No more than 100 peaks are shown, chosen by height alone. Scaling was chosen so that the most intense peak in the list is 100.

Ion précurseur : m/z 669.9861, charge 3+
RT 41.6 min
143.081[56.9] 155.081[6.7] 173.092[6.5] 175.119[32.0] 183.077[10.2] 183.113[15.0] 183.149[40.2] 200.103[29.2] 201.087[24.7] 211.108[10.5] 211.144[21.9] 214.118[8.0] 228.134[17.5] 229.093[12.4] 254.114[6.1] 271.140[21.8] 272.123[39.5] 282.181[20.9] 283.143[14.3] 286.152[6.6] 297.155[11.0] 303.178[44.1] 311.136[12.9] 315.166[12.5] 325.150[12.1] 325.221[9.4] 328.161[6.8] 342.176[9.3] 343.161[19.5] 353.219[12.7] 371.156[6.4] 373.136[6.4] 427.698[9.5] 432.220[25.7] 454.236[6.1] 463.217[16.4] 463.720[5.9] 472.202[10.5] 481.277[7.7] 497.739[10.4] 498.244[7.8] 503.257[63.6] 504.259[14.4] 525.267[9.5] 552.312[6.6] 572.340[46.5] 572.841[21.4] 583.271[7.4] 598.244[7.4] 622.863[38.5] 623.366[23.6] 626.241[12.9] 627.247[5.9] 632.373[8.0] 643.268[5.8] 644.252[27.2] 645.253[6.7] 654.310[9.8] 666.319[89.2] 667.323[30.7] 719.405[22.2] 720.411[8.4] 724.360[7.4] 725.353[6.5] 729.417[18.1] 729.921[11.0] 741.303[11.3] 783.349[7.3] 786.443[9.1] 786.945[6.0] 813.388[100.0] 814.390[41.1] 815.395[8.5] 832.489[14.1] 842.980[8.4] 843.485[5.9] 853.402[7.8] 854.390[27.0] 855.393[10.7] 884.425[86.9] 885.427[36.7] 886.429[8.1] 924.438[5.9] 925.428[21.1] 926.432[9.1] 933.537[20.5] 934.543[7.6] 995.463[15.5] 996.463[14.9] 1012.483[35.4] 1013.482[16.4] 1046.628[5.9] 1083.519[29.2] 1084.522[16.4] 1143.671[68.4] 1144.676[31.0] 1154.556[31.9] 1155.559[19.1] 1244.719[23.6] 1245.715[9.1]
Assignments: y1 +R (175.119), y3 +GA (303.178), y4 +E (432.220), y5 +A (503.257), y6 +Y (666.319), y7 +F (813.388), y8 +A (884.425), y9 +Q (1012.483), y10 +A (1083.519), y11 +A (1154.556), b2 +AA (143.081), b3 +E (272.123), b4 +A (343.161), b5 +Q[+0.9840] (472.202), b7 +GD (644.252), b8 +P (741.303), b9 +I (854.390), b10 +A (925.428), y3-NH3 (286.152), y9-NH3 (995.463), y9-H2O 2+ (497.739), y18-H2O 2+ (924.438), b3-H2O (254.114), b4-H2O (325.150), b7-H2O (626.241), a4 (315.166), int AE-CO (173.092), int AE-H2O (183.077), int PI-CO (183.149), int AQ (200.103), int AE (201.087), int PI (211.144), int AAQ (271.140), int PIA (282.181), int FY-CO (283.143), int FY (311.136), int AAQA (342.176), int PIAA (353.219), int AQ[+0.9840]GD (373.136), int PIAAQ (481.277), int PIAAQA (552.312), y9-H2O 2+ 13C (498.244), y5 13C (504.259), b7-H2O 13C (627.247), b7 13C (645.253), y6 13C (667.323), y7 13C (814.390), y7 13C2 (815.395), b9 13C (855.393), y8 13C (885.427), y8 13C2 (886.429), b10 13C (926.432), y9-NH3 13C (996.463), y9 13C (1013.482), y10 13C (1084.522), y11 13C (1155.559)
Peptide call: AAEAQ[+0.9840]GDPIAAQAFYAEGAR (prob. 98%)
PTMs: deamidation on Q5
Elemental formula: C87H130N24O31
Monoisotopic mass: 2006.9334 Da
Intensity explained: 68%
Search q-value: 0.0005
From protein: Soluble lytic murein transglycosylase SdpA (sdpA, A0A0H3C7P1)
Location: 386-405
Order not shown by the fragments: G6-D7, G18-A19

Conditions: The sample material stems from Caulobacter vibrioides. Protease for the digest: trypsin. Acquisition: HCD on Q Exactive Plus.